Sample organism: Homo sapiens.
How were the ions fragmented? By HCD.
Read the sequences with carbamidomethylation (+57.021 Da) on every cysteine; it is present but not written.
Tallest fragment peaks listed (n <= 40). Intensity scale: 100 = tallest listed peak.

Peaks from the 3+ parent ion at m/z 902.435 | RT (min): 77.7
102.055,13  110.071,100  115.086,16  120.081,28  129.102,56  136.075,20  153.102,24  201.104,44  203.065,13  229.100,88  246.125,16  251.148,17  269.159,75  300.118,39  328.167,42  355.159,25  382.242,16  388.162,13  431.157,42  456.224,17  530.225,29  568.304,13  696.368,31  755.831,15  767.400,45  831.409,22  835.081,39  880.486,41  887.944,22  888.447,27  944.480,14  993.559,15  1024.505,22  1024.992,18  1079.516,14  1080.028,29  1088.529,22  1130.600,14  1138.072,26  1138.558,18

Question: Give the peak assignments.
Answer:
y2	269.159
y3	382.242
y5	568.304
y7	696.368
y8	767.400
y9	880.486
y10	993.559
y16++	831.409
y17++	887.944
y18++	944.480
y19++	1024.505
y20++	1088.529
y21++	1138.072
y23+++	835.081
b2	203.065
b3	300.118
b4	431.157
b5	530.225
y2-H2O	251.148
y20-H2O++	1079.516
y20-NH3++	1080.028
int PM-CO	201.104
int PM	229.100
int PMV	328.167
int VQC	388.162
int PMVQ	456.224
imm E	102.055
imm H	110.071
y17++ M+1	888.447

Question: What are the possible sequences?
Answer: SDPMVQCIIEESGEHIIAGAGELHL
Probability correct: 99%